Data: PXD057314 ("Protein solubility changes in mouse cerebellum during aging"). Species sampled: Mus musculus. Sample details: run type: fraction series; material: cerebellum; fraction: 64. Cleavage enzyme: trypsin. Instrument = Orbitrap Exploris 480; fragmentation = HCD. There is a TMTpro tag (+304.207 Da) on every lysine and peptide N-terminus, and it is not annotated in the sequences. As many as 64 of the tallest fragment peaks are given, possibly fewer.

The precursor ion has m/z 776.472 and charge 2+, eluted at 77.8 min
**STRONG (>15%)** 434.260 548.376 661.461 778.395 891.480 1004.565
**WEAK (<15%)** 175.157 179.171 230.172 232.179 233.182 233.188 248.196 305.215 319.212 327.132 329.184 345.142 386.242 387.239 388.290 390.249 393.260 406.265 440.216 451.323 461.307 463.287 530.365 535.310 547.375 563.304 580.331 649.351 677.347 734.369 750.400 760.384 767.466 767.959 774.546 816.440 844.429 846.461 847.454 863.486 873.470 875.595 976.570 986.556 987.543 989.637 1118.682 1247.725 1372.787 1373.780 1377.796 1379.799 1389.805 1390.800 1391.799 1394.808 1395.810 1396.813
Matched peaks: y1 +K 451.323; y2 +P 548.376; y3 +L 661.461; y4 +I 774.546; y5 +T 875.595; y6 +N 989.637; y7 +E 1118.682; b1 +E 434.260; b2 +E 563.304; b3 +N 677.347; b4 +T 778.395; b5 +I 891.480; b6 +L 1004.565; y2-H2O 530.365; b4-H2O 760.384; b5-H2O 873.470; b6-H2O 986.556; b6-NH3 987.543; a1 406.265; a2 535.310; a3 649.351; a4 750.400; a5 863.486; a6 976.570; precursor-H2O^2 767.466; precursor-NH3^2 767.959; ENT-H2O internal 327.132; NTI internal 329.184; ENT internal 345.142; tag ion 305.215
Peptide: EENTILPK
Confidence: high, 99%
Elemental formula: C57[13C]14H120N12[15N]4O21 | Intensity explained: 78% | Backbone bonds with an ion: 7 of 7 | Neutral mass: 1550.929 Da